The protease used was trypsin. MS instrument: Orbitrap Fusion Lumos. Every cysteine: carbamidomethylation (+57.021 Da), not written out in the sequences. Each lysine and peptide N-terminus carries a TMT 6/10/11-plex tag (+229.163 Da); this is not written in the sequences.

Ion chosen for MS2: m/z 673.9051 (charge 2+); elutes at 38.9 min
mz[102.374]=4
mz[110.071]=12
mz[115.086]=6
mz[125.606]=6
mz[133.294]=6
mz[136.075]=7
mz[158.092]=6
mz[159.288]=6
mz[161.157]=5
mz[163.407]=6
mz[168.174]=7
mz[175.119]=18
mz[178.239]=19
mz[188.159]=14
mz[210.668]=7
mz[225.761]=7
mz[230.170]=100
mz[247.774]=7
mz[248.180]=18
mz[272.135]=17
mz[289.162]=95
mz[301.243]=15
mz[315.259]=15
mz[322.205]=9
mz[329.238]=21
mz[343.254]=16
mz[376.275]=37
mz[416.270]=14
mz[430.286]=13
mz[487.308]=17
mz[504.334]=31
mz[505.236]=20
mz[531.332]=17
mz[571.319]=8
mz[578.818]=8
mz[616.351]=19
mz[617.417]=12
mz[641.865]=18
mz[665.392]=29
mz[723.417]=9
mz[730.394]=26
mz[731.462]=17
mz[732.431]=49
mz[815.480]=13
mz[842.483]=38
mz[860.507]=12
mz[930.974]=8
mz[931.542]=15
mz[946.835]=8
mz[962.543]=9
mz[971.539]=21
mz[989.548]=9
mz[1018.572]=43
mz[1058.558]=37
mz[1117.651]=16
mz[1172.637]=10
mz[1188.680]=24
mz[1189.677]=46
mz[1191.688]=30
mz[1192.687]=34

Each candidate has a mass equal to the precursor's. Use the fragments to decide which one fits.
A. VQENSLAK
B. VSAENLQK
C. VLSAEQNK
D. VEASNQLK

Candidate B.

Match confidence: 0.99
Matched peaks: cleaved tag 230.170, y7+ 1018.572, y1+ 376.275, y2+ 504.334, prec-NH3++ 665.392, b5+ 730.394, b1+ 329.238, b7+ 971.539, b4+ 616.351, y4+ 731.462, b3+ 487.308, y6+ 931.542, a1+ 301.243, b2+ 416.270, y3+ 617.417, y5+ 860.507